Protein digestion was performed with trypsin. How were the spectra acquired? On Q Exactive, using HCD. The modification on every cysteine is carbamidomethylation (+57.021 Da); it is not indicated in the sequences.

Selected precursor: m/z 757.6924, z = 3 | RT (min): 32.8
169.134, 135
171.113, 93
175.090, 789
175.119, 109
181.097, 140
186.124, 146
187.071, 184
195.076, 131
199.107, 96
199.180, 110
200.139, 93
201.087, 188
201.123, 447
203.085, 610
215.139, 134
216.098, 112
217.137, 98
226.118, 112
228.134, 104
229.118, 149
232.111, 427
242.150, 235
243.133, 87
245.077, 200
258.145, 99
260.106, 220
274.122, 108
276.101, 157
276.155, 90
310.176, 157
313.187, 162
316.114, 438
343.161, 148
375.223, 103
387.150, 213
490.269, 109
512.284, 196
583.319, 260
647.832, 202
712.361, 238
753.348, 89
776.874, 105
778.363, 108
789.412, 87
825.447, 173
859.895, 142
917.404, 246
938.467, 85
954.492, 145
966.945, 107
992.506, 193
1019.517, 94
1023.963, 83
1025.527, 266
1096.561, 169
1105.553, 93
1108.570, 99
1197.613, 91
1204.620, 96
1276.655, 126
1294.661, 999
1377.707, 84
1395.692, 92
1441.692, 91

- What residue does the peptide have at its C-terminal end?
  Residue: lysine (K).

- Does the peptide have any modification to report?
  The answer is yes: oxidation on M9.

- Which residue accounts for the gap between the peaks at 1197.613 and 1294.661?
  The spacing comes out at 97.048. That corresponds to proline (P), residue mass 97.053.

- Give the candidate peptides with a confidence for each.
  AMADEALQM[+15.9949]PTAAEIEAHVEK (confidence 99%)

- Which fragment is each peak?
  171.113,internal PT-CO
175.090,a2
181.097,internal PT-H2O
187.071,internal AD
199.107,internal PT
201.087,internal EA
201.123,internal VE-CO
203.085,b2
215.139,internal EI-CO
229.118,internal VE
242.150,internal LQ
243.133,internal EI
245.077,internal DE
258.145,y2-H2O
274.122,b3
276.101,internal QM[+15.9949]
276.155,y2
313.187,internal ALQ
316.114,internal ADE
375.223,y3
387.150,internal ADEA
512.284,y4
583.319,y5
647.832,y12^2
712.361,y6
776.874,y14-NH3^2
825.447,y7
954.492,y8
1025.527,y9
1096.561,y10
1197.613,y11
1276.655,y12-H2O
1294.661,y12
1377.707,y13-CH4SO
1441.692,y13

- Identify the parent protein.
  Phosphoenolpyruvate-protein phosphotransferase (ptsI, B6EJR1), residues 547 to 567.